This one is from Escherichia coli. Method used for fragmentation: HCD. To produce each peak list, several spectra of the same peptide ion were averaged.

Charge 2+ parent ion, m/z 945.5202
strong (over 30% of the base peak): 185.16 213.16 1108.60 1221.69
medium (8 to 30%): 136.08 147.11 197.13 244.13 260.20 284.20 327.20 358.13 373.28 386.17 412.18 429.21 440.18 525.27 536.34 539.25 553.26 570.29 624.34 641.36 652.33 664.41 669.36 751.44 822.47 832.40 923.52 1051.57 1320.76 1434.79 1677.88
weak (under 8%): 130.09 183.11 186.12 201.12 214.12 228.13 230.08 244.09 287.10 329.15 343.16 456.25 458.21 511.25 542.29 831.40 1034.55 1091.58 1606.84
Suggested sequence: IVAGDNVIGQTASGAYILK
Confidence in the match: very strong
PTMs: none | Theoretical neutral mass: 1889.0258 Da | Share of listed intensity explained: 81% | Bond coverage: 15 of 18 | Order taken from the database: I1-V2, G4-D5, G14-A15
Peak assignments: 1108.60 (y11); 1221.69 (y12); 185.16 (a2); 213.16 (b2); 669.36 (b7); 553.26 (b6-NH3); 923.52 (y9); 570.29 (b6); 751.44 (y7); 260.20 (y2); 822.47 (y8); 536.34 (y4); 147.11 (y1); 652.33 (b7-NH3); 358.13 (internal-AGDN); 386.17 (internal-GDNV); 136.08 (immonium Y); 1051.57 (y10); 664.41 (y6); 1677.88 (y17); 373.28 (y3); 1320.76 (y13); 327.20 (internal-NVI); 1434.79 (y14); 641.36 (a7); 284.20 (b3); 542.29 (a6); 456.25 (b5); 287.10 (internal-GDN); 214.12 (internal-NV); 1606.84 (y16); 343.16 (internal-VAGD); 130.09 (y1-NH3); 1091.58 (y11-NH3); 230.08 (internal-DN); 1034.55 (y10-NH3); 244.09 (internal-AGD); 228.13 (internal-VAG); 186.12 (internal-NV-CO); 329.15 (internal-DNV)